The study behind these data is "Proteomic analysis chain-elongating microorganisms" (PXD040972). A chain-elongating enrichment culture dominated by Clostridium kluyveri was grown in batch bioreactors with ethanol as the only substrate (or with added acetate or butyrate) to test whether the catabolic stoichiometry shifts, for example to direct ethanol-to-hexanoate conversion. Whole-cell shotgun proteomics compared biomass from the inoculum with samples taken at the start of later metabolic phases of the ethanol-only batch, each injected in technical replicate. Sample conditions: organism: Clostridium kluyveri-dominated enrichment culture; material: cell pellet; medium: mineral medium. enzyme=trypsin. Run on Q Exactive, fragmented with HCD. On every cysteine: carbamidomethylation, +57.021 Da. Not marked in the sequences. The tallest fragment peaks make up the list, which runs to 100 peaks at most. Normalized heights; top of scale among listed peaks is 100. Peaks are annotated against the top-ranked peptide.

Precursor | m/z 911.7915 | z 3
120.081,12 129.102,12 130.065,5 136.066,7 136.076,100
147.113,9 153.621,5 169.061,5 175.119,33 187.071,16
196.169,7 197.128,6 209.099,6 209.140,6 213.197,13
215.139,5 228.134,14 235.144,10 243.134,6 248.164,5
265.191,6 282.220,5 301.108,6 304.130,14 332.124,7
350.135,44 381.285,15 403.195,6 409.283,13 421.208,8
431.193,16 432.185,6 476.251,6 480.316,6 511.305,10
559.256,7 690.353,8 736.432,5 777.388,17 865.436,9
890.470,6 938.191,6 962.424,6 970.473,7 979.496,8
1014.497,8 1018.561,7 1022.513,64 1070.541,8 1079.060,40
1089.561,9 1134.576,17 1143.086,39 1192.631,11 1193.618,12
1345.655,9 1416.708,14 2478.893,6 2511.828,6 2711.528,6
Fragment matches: 175.119 is y1 +R, 511.305 is y4 +HAK, 865.436 is y14++, 1022.513 is y17++ +SNI, 1079.060 is y18++ +I, 1143.086 is y19++ +Q, 1192.631 is y20++ +V, 187.071 is b2 +EG, 350.135 is b3 +Y, 690.353 is b6 +VQI, 777.388 is b7 +S, 970.473 is y16-NH3++, 1070.541 is y18-NH3++, 1134.576 is y19-NH3++, 169.061 is b2-H2O, 332.124 is b3-H2O, 431.193 is b4-H2O, 559.256 is b5-H2O, 215.139 is internal-LE-CO, 228.134 is internal-VQ, 243.134 is internal-LE, 120.081 is Imm-F, 136.076 is Imm-Y
Ranking:
* EGYVQISNIFLETAENEREHAKR (confidence 90%)
Chemical formula: C118H185N35O40; Theoretical neutral mass: 2732.3518 Da; Precursor mass error: +0.3 ppm; Intensity explained: 63%; Backbone bonds with an ion: 9 of 22